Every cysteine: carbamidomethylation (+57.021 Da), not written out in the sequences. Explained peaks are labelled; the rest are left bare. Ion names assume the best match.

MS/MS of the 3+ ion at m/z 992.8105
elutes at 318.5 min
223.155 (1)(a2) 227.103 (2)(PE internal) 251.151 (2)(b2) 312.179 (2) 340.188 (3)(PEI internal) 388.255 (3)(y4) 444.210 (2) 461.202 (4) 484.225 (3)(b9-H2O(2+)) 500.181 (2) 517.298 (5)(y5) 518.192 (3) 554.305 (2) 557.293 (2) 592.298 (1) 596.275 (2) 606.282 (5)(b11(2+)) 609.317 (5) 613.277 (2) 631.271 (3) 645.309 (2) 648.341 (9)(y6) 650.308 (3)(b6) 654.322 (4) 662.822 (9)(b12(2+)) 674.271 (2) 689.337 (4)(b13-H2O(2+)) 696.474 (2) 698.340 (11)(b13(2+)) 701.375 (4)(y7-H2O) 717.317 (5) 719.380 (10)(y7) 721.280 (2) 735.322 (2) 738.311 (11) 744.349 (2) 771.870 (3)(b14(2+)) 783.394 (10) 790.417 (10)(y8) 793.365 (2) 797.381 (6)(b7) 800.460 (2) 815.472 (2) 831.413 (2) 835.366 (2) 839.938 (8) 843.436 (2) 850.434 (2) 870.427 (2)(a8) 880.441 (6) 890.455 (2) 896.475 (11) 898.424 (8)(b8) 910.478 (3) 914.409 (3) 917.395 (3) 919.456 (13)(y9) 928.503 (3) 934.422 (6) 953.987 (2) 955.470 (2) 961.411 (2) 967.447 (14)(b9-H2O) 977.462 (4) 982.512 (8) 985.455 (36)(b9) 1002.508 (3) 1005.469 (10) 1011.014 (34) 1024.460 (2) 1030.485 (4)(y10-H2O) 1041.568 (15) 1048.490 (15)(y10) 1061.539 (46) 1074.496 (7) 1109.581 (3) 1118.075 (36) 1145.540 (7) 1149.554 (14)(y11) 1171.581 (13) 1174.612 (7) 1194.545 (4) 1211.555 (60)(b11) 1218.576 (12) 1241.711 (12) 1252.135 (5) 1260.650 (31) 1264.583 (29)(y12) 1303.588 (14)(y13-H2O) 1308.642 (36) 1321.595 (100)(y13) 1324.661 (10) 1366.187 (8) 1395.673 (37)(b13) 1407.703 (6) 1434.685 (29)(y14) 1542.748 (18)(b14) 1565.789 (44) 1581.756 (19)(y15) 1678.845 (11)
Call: HIPAACFTSPEIAFIGDTEEAAMELGAK, probability 99%
Mods: only the fixed ones; Elemental formula: C131H202N32O43S2; Calculated mass: 2975.4045 Da; Matched intensity: 50%; Bonds covered: 19 of 27

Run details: The study's record names Homo sapiens and Toxoplasma gondii RH. Recorded for this sample: strain: RH AP2XII-1 mAID / AP2XI-2 mAID; material: infected human foreskin fibroblast cells; genotype: AP2XII-1 and AP2XI-2 conditional double knockdown (auxin-inducible degron); treatment: indole-3-acetic acid (AP2 depletion); time: 48 h; medium: DMEM with 10% fetal bovine serum. Digestion protease: trypsin. The experiment used Q Exactive HF as its mass spectrometer.